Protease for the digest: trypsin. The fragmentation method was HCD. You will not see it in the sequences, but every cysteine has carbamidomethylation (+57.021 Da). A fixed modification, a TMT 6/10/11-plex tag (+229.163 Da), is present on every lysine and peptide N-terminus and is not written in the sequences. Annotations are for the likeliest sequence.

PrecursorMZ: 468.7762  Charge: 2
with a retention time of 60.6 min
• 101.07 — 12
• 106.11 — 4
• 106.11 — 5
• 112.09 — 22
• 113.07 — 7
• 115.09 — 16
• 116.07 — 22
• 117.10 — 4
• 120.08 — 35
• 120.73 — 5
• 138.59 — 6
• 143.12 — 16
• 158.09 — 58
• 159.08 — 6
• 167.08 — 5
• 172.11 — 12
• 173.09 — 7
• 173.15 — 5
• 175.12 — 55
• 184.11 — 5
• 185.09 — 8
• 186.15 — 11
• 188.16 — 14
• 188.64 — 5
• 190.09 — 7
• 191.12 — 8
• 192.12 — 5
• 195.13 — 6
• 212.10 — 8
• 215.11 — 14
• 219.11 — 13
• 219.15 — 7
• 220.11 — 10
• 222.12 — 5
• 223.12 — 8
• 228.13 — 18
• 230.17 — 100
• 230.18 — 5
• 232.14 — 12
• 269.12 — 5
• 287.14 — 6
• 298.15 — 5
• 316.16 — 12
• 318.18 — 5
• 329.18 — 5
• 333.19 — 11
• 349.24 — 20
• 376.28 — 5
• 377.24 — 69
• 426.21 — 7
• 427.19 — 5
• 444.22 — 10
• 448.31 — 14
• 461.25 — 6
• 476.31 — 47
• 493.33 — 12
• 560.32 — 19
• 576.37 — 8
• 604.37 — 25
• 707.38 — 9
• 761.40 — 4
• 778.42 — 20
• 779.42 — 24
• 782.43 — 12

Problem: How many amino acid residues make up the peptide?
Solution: 7 residues.

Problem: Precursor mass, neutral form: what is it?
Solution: Taking the proton mass 1.00728 off the m/z and then multiplying by 2 gives 935.538 Da.

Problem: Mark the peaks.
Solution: 175.12 [y1+ +R], 232.14 [y2+ +G], 333.19 [y3+ +T], 461.25 [y5+ +GA], 560.32 [y6+ +V], 377.24 [b1+ +F], 476.31 [b2+ +V], 604.37 [b4+ +GA], 158.09 [y1-NH3+], 215.11 [y2-NH3+], 316.16 [y3-NH3+], 444.22 [y5-NH3+], 222.12 [y5-H2O++], 349.24 [a1+], 448.31 [a2+], 576.37 [a4+], 159.08 [int(TG)], 173.09 [int(AT)], 228.13 [int(VGA)], 287.14 [int(GATG)], 329.18 [int(VGAT)], 112.09 [imm R-NH3], 120.08 [imm F], 230.17 [tag ion]

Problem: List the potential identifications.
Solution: FVGATGR (probable)